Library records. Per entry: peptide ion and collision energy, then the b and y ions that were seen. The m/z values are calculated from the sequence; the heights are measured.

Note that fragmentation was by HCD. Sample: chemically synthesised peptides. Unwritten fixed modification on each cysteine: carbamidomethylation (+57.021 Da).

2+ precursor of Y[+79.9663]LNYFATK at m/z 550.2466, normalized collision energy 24
147.113 <10> [y1],
248.160 <14> [y2],
319.198 <21> [y3],
357.121 <23> [b2],
372.190 <1> [y6^2],
428.732 <2> [y7^2],
466.266 <33> [y4],
471.164 <8> [b3],
629.329 <37> [y5],
634.227 <14> [b4],
743.372 <100> [y6],
781.296 <3> [b5],
852.333 <2> [b6],
856.456 <8> [y7],
953.380 <2> [b7]

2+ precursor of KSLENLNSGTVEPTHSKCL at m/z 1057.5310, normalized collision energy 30
216.134 <11> [b2],
292.133 <22> [y2],
329.218 <6> [b3],
420.228 <28> [y3],
458.261 <17> [b4],
507.260 <33> [y4],
572.304 <11> [b5],
644.318 <28> [y5],
685.388 <22> [b6],
745.366 <6> [y6],
799.431 <17> [b7],
804.405 <11> [b15^2],
842.419 <100> [y7],
847.921 <17> [b16^2],
886.463 <11> [b8],
893.425 <6> [y16^2],
911.968 <61> [b17^2],
949.967 <11> [y17^2],
971.461 <22> [y8],
991.984 <17> [b18^2],
993.483 <22> [y18^2],
1044.532 <6> [b10],
1070.530 <11> [y9],
1143.600 <17> [b11],
1171.578 <6> [y10],
1228.599 <17> [y11],
1272.643 <33> [b12],
1315.631 <17> [y12],
1429.674 <11> [y13]

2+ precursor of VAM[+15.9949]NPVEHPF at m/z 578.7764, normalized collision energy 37
166.086 <10> [y1],
171.113 <40> [b2],
263.139 <100> [y2],
318.148 <22> [b3],
363.184 <10> [y6^2],
400.198 <30> [y3],
432.191 <4> [b4],
529.244 <17> [b5],
628.312 <9> [b6],
725.362 <67> [y6],
839.405 <24> [y7],
986.440 <4> [y8],
1057.477 <4> [y9]